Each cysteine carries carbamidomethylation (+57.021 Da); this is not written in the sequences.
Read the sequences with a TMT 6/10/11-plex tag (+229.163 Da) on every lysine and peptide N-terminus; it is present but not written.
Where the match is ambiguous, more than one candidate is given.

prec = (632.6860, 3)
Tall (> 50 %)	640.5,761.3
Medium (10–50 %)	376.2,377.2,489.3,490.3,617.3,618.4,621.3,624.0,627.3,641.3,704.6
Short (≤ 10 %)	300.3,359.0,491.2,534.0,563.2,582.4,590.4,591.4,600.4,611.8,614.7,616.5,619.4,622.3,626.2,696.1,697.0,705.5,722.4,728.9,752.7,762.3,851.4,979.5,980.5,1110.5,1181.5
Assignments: 376.2 = y1 +K | 489.3 = y2 +L | 617.3 = y3 +Q | 722.4 = b4 | 979.5 = b6 +QE | 640.5 = b9²⁺ +SNV | 704.6 = b10²⁺ +Q | 761.3 = b11²⁺ +L | 600.4 = y3-NH3 | 377.2 = y1 iso1
Top candidate: TYDLQESNVQLK (almost certain)
Modified residues: only the fixed ones
Elemental formula: C78[13C]8H140N18[15N]2O27
Intensity explained: 57%
Backbone bonds with an ion: 5 of 11
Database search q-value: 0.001
Order not shown by the fragments: T1-L4, Q5-E6, S7-V9

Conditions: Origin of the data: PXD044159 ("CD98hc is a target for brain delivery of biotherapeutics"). The sample was obtained from Homo sapiens. Digestion: trypsin. MS instrument: Orbitrap Fusion | fragmentation: CID. Fragment tolerance: 0.5 m/z.